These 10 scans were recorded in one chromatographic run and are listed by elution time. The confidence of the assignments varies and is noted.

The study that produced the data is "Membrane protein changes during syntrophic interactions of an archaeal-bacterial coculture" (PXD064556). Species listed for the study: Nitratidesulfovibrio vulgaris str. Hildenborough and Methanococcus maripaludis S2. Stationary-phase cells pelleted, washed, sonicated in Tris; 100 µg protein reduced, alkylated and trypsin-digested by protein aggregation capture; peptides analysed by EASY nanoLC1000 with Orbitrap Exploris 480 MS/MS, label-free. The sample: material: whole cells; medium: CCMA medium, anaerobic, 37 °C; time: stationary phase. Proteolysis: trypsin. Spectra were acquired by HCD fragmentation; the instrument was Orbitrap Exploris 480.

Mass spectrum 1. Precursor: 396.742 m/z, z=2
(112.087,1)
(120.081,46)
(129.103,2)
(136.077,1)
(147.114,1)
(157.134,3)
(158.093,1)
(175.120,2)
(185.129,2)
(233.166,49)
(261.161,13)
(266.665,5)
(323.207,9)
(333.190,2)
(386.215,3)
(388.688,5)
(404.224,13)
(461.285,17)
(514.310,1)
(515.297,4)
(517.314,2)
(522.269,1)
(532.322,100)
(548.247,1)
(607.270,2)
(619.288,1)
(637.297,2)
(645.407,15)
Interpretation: unassigned

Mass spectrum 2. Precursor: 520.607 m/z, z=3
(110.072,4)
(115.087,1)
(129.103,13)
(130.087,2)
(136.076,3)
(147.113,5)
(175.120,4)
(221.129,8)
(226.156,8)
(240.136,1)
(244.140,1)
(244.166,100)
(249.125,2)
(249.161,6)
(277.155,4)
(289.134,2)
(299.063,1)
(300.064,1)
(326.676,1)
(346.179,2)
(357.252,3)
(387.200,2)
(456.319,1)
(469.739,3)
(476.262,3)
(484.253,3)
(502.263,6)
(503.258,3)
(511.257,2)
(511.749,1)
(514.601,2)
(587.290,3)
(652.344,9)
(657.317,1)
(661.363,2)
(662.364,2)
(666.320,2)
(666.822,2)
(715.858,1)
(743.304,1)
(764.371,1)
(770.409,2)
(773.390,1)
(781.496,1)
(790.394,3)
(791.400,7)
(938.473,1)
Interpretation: KVGTPDTAHPAPPDR picked at isotope +1 - high, 90%
Modifications: none
Explained intensity: 15%
Cleavages seen: 8 of 14
From protein: ABC transporter, ATP-binding protein (DVU_2491, Q728W1)
Location: 345-359
Taxon: Nitratidesulfovibrio vulgaris
Peak assignments:
mz,ion
110.07,imm. H
175.12,y1+
326.68,y6++
387.20,y3+
484.25,y4+
514.60,parent-NH3+++
587.29,y11++
652.34,y6+
657.32,y13-H2O++
666.32,y13++
666.82,y13++ 13C
715.86,y14++
770.41,b8+

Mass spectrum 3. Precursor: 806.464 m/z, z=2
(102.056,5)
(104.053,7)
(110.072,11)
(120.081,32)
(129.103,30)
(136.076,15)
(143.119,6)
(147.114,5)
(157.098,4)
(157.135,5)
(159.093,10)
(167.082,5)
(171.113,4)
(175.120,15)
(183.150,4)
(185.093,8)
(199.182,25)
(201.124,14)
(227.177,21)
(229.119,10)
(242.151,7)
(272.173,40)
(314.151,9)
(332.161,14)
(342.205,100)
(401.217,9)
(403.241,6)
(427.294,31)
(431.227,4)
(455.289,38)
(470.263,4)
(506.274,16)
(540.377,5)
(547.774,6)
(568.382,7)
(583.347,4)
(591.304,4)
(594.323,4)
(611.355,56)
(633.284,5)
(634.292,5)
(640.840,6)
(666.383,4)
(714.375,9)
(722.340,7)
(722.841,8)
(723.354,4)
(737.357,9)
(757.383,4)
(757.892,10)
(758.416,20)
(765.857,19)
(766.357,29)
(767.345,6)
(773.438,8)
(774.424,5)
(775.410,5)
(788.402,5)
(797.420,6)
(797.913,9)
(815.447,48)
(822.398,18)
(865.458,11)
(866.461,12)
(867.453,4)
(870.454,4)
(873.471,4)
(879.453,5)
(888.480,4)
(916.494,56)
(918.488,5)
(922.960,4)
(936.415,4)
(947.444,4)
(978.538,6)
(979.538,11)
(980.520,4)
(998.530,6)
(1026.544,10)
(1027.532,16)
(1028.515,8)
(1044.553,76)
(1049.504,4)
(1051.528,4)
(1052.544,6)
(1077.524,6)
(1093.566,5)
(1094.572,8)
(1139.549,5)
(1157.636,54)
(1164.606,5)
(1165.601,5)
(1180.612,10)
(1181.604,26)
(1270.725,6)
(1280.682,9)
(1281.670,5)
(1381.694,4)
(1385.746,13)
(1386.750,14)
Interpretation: LLDIIQTGFPIEPR - very high, 99%
Modifications: none
Explained intensity: 55%
Cleavages seen: 10 of 13
From protein: Siroheme decarboxylase alpha subunit (ahbA, Q72DS5)
Location: 36-49
Taxon: Nitratidesulfovibrio vulgaris
Peak assignments:
mz,ion
102.06,imm. E
120.08,imm. F
175.12,y1+
199.18,a2+
201.12,internal LD-CO
227.18,b2+
229.12,internal LD
242.15,internal IQ
272.17,y2+
342.21,b3+
401.22,y3+
427.29,a4+
455.29,b4+
470.26,internal DIIQ
594.32,y5-NH3+
611.36,y5+
815.45,y7+
916.49,y8+
1026.54,y9-H2O+
1027.53,y9-NH3+
1044.55,y9+
1157.64,y10+
1270.73,y11+
1385.75,y12+
1386.75,y12+ 13C

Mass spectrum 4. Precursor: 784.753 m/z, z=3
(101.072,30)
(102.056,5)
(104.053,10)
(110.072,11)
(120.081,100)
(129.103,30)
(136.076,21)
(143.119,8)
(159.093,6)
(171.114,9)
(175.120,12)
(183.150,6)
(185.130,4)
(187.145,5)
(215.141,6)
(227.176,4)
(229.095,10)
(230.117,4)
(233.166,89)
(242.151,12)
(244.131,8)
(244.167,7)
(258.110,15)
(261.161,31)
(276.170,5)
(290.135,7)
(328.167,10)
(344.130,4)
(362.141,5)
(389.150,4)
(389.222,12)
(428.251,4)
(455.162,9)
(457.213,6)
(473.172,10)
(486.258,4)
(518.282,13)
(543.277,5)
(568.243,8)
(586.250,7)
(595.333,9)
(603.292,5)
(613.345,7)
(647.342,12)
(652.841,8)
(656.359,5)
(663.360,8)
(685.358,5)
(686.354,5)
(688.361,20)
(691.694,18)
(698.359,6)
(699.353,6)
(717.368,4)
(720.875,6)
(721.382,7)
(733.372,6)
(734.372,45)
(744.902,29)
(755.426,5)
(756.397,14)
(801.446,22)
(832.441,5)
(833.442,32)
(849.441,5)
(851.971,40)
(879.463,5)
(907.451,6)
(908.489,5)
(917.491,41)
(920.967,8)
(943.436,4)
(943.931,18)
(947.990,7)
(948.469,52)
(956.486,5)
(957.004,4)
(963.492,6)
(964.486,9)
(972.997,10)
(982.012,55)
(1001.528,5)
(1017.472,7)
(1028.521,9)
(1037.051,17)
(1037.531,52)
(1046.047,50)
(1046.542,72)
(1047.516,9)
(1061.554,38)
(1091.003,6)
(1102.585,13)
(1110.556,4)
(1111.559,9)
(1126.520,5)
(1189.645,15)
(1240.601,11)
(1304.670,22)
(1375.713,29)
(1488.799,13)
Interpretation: FLQEMTLLADKLDVSEELTR picked at isotope +1 - very high, 99%
Modifications: none
Explained intensity: 70%
Cleavages seen: 17 of 19
From protein: YicC family protein (DVU_0898, Q72DN1)
Location: 207-226
Taxon: Nitratidesulfovibrio vulgaris
Peak assignments:
mz,ion
101.07,imm. Q
102.06,imm. E
104.05,imm. M
120.08,imm. F
175.12,y1+
185.13,internal LA
187.15,internal TL-CO
215.14,internal TL
227.18,internal LL
230.12,internal QE-CO
233.17,a2+
242.15,internal LQ
244.13,internal DK
258.11,internal QE
261.16,b2+
276.17,y2+
344.13,internal EMT-H2O
362.14,internal EMT
389.15,internal QEM
389.22,b3+
428.25,internal LADK
595.33,y10++
647.34,y5+
652.84,y11++
688.36,y12++
734.37,y6+
744.90,y13++
801.45,y14++
833.44,y7+
851.97,y15++
908.49,y16-H2O++
917.49,y16++
948.47,y8+
973.00,b17-H2O++
982.01,y17++
1037.53,y18-NH3++
1046.05,y18++
1046.54,y18++ 13C
1061.55,y9+
1102.59,y19++
1189.65,y10+
1304.67,y11+
1375.71,y12+
1488.80,y13+

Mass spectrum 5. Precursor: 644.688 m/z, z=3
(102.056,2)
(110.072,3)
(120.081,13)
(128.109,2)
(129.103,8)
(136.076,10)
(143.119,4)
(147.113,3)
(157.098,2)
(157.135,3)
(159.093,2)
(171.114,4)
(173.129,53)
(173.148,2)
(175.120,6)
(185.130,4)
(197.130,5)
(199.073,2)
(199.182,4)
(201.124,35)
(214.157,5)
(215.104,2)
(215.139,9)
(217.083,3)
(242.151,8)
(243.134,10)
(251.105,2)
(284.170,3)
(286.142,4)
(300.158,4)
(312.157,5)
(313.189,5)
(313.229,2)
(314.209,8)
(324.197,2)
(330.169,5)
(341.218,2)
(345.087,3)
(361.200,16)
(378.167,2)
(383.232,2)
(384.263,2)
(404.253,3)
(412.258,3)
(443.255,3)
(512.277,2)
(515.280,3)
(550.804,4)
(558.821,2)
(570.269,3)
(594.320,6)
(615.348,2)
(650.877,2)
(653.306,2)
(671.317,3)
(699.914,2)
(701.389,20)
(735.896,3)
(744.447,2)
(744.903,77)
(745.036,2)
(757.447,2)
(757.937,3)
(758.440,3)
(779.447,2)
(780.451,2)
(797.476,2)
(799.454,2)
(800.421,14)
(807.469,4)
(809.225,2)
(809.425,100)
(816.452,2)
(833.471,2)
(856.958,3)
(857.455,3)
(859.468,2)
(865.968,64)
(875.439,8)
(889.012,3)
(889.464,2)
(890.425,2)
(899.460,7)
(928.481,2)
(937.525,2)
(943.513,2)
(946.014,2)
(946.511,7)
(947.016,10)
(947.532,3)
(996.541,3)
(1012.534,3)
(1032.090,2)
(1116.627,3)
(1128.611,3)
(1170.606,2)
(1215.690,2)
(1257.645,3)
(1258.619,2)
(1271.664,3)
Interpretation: SLIESITSALGVNREWR picked at isotope +1 - very high, 99%
Modifications: none
Explained intensity: 73%
Cleavages seen: 9 of 16
From protein: Redox-sensing transcriptional repressor Rex (rex, Q72DL3)
Location: 72-88
Taxon: Nitratidesulfovibrio vulgaris
Peak assignments:
mz,ion
102.06,imm. E
129.10,internal GV-CO
143.12,internal LG-CO
157.10,internal GV
157.14,internal AL-CO
159.09,imm. W
171.11,internal LG
173.13,a2+
175.12,y1+
185.13,internal AL
197.13,internal IT-H2O
199.07,internal ES-H2O
201.12,b2+
215.14,internal IT
217.08,internal ES
242.15,internal ALG
243.13,internal IE
312.16,internal IES-H2O
314.21,b3+
330.17,internal IES
341.22,internal ALGV
361.20,y2+
443.26,b4+
512.28,b5-H2O+
515.28,y8++
550.80,y9++
594.32,y10++
701.39,y12++
735.90,y13-H2O++
744.90,y13++
800.42,y14-H2O++
809.43,y14++
856.96,y15-H2O++
857.46,y15-NH3++
865.97,y15++
899.46,y7-NH3+
1012.53,y8-NH3+
1170.61,y10-NH3+
1271.66,y11-NH3+

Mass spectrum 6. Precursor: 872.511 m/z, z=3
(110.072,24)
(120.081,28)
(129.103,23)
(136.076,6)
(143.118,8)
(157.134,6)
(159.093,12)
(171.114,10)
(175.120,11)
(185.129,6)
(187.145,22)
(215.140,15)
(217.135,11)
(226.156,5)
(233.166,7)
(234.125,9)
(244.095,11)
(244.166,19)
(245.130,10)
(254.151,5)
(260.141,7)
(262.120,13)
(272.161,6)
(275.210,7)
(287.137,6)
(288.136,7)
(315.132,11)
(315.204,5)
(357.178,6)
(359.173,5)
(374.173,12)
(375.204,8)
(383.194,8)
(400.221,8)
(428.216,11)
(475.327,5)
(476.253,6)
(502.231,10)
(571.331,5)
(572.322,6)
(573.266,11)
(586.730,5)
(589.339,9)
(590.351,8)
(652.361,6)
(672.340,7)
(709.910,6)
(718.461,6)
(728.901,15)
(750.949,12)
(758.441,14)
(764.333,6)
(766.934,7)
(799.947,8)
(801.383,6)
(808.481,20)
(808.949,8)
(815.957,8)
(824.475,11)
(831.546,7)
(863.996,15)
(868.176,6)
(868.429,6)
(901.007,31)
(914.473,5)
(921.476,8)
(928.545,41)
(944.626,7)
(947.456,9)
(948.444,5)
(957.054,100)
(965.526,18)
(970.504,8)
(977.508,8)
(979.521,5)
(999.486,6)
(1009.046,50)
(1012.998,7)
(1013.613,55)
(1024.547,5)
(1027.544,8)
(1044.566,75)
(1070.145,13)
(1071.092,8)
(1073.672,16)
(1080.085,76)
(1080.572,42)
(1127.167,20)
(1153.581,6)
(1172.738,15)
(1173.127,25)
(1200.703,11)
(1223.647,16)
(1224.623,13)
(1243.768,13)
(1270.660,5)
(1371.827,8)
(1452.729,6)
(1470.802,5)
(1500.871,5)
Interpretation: TLFNLLGPLLNPARPTHMLLGVAR picked at isotope +1 - high, 90%
Modifications: none
Explained intensity: 24%
Cleavages seen: 9 of 23
From protein: Anthranilate phosphoribosyltransferase (trpD, Q72EV1)
Location: 175-198
Taxon: Nitratidesulfovibrio vulgaris
Peak assignments:
mz,ion
110.07,imm. H
120.08,imm. F
175.12,y1+
187.15,a2+
215.14,b2+
375.20,internal LFN
476.25,b4+
571.33,b5-H2O+
589.34,b5+
709.91,y13++
766.93,y14++
928.55,b17++
957.05,y18++
1070.15,y20++
1127.17,y21++
1200.70,y22++

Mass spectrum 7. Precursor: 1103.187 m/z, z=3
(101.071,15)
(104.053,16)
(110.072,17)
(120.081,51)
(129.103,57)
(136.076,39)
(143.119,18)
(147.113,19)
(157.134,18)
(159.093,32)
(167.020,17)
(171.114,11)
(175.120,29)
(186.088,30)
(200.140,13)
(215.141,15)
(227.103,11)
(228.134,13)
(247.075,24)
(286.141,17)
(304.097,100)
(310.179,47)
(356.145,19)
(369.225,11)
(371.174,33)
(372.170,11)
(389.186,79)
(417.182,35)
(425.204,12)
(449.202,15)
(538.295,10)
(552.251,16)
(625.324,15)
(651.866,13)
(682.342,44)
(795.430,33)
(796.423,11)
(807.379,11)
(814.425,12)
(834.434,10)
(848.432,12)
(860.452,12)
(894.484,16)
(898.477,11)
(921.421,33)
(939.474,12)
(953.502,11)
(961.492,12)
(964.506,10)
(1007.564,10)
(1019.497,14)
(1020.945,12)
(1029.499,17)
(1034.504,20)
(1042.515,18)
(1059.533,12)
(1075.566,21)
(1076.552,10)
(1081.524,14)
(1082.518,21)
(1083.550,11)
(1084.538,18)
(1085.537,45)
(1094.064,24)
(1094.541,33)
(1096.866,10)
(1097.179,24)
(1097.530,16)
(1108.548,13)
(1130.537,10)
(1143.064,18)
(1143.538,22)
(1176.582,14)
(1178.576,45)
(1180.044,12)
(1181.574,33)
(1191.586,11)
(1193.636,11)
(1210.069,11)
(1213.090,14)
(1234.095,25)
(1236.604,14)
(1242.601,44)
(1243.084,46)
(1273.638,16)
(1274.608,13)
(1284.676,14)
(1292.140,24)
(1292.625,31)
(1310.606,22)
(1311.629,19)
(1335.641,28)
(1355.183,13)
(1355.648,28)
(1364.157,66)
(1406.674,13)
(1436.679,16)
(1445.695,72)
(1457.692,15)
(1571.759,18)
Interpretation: MDGIYGSVQADSEEWERSGW(+15.99)LVIGSLDYK picked at isotope +1 - low, 50%; MDGIYGSVQADSEEW(+15.99)ERSGWLVIGSLDYK picked at isotope +1 - low, 45%
From protein: Porin (DVU_0799, Q72DY0)
Location: 269-297
Taxon: Nitratidesulfovibrio vulgaris
Peak assignments (first sequence):
mz,ion
101.07,imm. Q
104.05,imm. M
129.10,y1-H2O+
136.08,imm. Y
147.11,y1+
159.09,imm. W
247.08,b2+
286.14,internal DGI
304.10,b3+
310.18,y2+
389.19,a4+
417.18,b4+
425.20,y3+
538.30,y4+
625.32,y5+
682.34,y6+
795.43,y7+
894.48,y8+
1007.56,y9+
1020.95,b18++
1085.54,y18++
1096.87,parent-H2O+++
1097.18,parent-NH3+++
1143.06,y19++
1178.58,y20++
1234.10,y21-NH3++
1242.60,y21++
1292.14,y22++
1335.64,y23++
1355.65,y24-NH3++
1364.16,y24++
1436.68,y25-H2O++
1445.70,y25++

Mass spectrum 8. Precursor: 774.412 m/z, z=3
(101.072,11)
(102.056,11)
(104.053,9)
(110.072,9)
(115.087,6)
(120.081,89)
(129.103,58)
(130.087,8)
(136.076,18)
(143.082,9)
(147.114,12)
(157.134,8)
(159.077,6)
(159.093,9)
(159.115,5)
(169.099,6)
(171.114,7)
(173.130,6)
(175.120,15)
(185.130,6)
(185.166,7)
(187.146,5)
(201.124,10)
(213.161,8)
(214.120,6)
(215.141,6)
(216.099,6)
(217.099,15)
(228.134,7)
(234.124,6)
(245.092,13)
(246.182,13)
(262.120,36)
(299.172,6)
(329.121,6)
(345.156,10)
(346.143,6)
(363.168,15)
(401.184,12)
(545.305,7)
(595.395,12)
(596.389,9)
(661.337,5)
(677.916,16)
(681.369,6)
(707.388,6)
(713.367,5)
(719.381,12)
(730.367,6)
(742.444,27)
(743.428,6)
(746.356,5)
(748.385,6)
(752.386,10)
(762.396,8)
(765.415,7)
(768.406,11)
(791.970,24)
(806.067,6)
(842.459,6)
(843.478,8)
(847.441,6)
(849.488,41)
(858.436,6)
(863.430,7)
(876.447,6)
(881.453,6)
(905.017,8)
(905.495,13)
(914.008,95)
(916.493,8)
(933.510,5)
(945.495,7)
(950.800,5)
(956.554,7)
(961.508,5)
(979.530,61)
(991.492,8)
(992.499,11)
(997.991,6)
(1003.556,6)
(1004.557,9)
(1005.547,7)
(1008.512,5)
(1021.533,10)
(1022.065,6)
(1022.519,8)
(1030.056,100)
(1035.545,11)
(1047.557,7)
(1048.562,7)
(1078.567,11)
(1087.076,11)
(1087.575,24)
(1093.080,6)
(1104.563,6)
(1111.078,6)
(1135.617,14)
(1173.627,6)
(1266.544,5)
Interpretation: FNTMEDVEYVVRELPPIIR picked at isotope +1 - very high, 99%
Modifications: none
Explained intensity: 54%
Cleavages seen: 11 of 18
From protein: Cysteine desulfurase (DVU_0664, Q72EB4)
Location: 356-374
Taxon: Nitratidesulfovibrio vulgaris
Peak assignments:
mz,ion
102.06,imm. E
104.05,imm. M
120.08,imm. F
136.08,imm. Y
175.12,y1+
216.10,internal NT
234.12,a2+
245.09,b2-NH3+
262.12,b2+
345.16,b3-H2O+
346.14,b3-NH3+
363.17,b3+
595.40,y5+
596.39,y10++
677.92,y11++
742.44,y12++
768.41,parent-NH3+++
791.97,y13++
849.49,y14++
905.50,y15-NH3++
914.01,y15++
979.53,y16++
1021.53,y17-NH3++
1030.06,y17++
1078.57,y18-NH3++
1087.08,y18++
1087.58,y18++ 13C

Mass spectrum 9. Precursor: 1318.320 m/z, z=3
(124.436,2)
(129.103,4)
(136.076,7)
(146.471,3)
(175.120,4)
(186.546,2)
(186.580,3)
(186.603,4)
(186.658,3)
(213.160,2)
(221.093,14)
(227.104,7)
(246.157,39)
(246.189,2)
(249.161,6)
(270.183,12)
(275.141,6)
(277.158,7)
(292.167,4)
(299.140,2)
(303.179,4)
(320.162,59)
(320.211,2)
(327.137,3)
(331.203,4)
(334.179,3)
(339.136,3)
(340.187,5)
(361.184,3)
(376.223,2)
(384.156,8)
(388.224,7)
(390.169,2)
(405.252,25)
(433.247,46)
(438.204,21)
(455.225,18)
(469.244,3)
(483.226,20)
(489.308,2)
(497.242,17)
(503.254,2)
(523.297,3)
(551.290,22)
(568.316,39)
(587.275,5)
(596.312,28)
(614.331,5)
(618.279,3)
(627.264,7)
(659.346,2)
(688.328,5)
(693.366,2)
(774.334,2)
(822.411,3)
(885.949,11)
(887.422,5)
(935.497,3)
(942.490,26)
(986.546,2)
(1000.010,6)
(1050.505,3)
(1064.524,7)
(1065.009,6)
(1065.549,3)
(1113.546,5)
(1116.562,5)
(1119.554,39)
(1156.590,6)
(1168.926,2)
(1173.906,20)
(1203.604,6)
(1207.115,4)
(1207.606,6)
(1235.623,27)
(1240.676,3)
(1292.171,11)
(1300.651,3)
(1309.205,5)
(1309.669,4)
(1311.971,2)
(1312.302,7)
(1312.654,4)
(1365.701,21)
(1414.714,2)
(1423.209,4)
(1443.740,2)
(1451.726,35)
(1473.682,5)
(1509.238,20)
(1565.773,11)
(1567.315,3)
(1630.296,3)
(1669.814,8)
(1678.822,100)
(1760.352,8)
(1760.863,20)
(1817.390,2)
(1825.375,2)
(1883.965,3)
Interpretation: YGVLYPELDGDFLGTAIEDLPNRAESPFAITPEDAR picked at isotope +1 - very high, 99%
Modifications: none
Explained intensity: 70%
Cleavages seen: 25 of 35
From protein: Isethionate sulfite-lyase (iseG, Q727N1)
Location: 101-136
Taxon: Nitratidesulfovibrio vulgaris
Peak assignments:
mz,ion
136.08,imm. Y
175.12,y1+
213.16,internal VL
221.09,b2+
227.10,internal PE
246.16,y2+
249.16,internal LY-CO
270.18,internal GVL
277.16,internal LY
292.17,a3+
320.16,b3+
340.19,internal PEL
361.18,y3+
376.22,internal VLY
390.17,internal YPE
405.25,a4+
433.25,b4+
503.25,internal LYPE
568.32,a5+
587.28,y5+
596.31,b5+
627.26,internal PELDGD
688.33,y6+
693.37,b6+
822.41,b7+
885.95,y16++
935.50,b8+
942.49,y17++
1000.01,y18++
1050.51,b9+
1064.52,y19++
1116.56,y10+
1156.59,y21++
1203.60,y11+
1207.12,y22++
1207.61,y22++ 13C
1235.62,y23++
1292.17,y24++
1311.97,parent-H2O+++
1312.30,parent-NH3+++
1365.70,y25++
1414.71,y26-NH3++
1423.21,y26++
1451.73,y27++
1509.24,y28++
1565.77,y29++
1630.30,y30++
1669.81,y31-H2O++
1678.82,y31++
1760.35,y32++
1760.86,y32++ 13C
1883.97,y17+

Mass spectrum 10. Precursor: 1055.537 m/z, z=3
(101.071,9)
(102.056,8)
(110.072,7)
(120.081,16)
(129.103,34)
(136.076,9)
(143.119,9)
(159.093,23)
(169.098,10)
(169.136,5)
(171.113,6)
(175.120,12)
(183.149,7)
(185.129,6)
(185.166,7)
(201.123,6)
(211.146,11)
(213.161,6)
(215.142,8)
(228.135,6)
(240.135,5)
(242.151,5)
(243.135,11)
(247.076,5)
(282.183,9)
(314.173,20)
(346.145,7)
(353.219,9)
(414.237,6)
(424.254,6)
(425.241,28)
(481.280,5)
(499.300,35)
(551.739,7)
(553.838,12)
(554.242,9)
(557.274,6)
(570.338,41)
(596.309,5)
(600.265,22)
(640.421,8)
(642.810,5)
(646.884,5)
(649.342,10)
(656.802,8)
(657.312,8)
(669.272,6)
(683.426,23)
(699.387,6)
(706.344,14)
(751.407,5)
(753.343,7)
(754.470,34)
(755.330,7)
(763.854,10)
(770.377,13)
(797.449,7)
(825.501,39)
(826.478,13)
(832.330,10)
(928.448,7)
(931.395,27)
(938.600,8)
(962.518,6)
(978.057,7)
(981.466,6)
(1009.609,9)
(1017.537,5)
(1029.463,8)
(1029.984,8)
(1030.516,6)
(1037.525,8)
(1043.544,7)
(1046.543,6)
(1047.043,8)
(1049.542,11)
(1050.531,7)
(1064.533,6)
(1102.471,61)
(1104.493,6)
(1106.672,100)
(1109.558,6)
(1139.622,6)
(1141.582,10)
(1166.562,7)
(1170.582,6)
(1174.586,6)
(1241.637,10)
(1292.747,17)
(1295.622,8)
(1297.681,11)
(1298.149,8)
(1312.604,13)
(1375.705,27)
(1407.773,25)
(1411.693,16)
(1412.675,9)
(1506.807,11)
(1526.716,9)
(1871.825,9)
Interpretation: HGMEVDYVGNPLVDMVDWPALAAIAPVAGR picked at isotope +1 - very high, 99%
Modifications: none
Explained intensity: 62%
Cleavages seen: 19 of 29
From protein: Lipid-A-disaccharide synthase (lpxB, Q72CC2)
Location: 153-182
Taxon: Nitratidesulfovibrio vulgaris
Peak assignments:
mz,ion
102.06,imm. E
110.07,imm. H
136.08,imm. Y
143.12,internal VA-CO
159.09,imm. W
169.10,internal PA
171.11,internal VA
175.12,y1+
183.15,internal PL-CO
185.13,internal AL
185.17,internal LV-CO
211.15,internal PL
213.16,internal LV
228.14,internal VAG
247.08,internal DM
282.18,internal PAL
346.15,internal VDM
353.22,internal PALA
425.24,internal PLVD
499.30,y5+
551.74,b10++
553.84,y12++
554.24,b5+
570.34,y6+
600.27,b11++
646.88,y13++
656.80,b12++
669.27,b6+
683.43,y7+
706.34,b13++
754.47,y8+
755.33,b14-NH3++
763.85,b14++
825.50,y9+
832.33,b7+
931.40,b8+
1009.61,y11+
1029.46,b18++
1102.47,b10+
1104.49,b20-H2O++
1106.67,y12+
1292.75,y13+
1312.60,b12+
1407.77,y14+
1411.69,b13+
1526.72,b14+
1871.83,b17+